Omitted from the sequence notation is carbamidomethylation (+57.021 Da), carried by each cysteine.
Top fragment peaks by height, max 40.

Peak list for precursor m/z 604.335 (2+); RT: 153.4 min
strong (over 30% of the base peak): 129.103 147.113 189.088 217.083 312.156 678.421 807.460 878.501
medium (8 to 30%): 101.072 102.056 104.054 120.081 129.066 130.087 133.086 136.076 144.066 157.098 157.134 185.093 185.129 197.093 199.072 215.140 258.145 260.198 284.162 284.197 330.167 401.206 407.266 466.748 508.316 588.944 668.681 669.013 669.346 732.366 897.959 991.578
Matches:
* DTIAEGITFIK: 0.99
Calculated mass: 1206.6496 Da
Bonds covered: 8 of 10
Measured neutral mass: 1206.655 Da
Residues the ladder does not order: D1-T2, G6-I7
Assigned peaks: 102.056 imm E, 120.081 imm F, 129.103 y1-H2O, 130.087 y1-NH3, 147.113 y1, 157.134 IA-CO internal, 185.129 IA internal, 189.088 a2, 199.072 b2-H2O, 215.140 TI internal, 217.083 b2, 260.198 y2, 312.156 b3-H2O, 330.167 b3, 401.206 b4, 407.266 y3, 508.316 y4, 678.421 y6, 807.460 y7, 878.501 y8, 991.578 y9

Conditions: Species: Homo sapiens. Precursors were fragmented using HCD.